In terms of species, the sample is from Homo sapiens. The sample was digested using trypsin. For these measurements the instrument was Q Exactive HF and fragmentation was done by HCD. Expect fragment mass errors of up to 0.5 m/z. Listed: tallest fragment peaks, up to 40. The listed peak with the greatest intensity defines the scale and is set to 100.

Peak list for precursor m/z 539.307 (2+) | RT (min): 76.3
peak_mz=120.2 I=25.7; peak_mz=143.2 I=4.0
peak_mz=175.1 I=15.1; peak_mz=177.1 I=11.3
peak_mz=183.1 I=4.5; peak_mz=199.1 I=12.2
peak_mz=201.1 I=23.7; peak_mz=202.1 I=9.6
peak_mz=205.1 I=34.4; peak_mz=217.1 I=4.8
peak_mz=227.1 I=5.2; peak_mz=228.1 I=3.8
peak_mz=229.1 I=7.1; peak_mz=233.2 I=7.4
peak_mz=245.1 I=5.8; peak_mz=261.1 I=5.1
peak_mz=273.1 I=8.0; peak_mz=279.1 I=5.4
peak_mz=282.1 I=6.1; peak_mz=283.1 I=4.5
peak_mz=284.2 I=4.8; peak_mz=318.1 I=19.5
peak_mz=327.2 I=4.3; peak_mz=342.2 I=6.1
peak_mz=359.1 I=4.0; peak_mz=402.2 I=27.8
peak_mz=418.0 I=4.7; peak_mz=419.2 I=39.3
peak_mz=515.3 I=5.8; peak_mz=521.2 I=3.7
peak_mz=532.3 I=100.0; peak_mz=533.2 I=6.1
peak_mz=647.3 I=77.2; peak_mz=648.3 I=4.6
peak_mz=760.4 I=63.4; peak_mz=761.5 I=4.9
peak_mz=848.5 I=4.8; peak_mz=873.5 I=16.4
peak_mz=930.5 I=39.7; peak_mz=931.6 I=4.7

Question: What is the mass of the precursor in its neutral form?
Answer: 1076.599 Da, found by subtracting 1.00728 from the m/z and multiplying the difference by 2.

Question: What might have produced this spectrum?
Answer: {"FGLLDLPFR": 0.99}

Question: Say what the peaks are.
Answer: 175.1 = y1, 419.2 = y3, 532.3 = y4, 647.3 = y5, 760.4 = y6, 873.5 = y7, 930.5 = y8, 205.1 = b2, 318.1 = b3, 402.2 = y3-NH3, 515.3 = y4-NH3, 177.1 = a2, 533.2 = y4+i, 648.3 = y5+i, 761.5 = y6+i, 931.6 = y8+i

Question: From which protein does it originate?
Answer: Structural maintenance of chromosomes flexible hinge domain-containing protein 1 (SMCHD1, A6NHR9), residues 828 to 836.

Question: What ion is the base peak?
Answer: Assignment for m/z 532.3: y4, i.e. the last 4 residues (LPFR), charge 1+.